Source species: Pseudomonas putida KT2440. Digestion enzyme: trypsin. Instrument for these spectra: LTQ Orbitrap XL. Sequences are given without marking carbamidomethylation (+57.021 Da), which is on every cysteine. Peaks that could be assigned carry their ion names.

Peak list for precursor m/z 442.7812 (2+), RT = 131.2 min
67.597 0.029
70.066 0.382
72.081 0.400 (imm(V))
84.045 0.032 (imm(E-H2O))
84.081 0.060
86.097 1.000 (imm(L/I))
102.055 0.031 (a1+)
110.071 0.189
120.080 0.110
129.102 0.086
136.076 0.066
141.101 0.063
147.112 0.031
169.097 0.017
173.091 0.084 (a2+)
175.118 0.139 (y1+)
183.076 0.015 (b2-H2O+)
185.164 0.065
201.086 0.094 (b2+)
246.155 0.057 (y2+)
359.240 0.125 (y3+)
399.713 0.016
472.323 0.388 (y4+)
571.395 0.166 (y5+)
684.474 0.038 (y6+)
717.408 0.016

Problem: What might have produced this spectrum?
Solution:
* EALVLLAR (confidence 99%)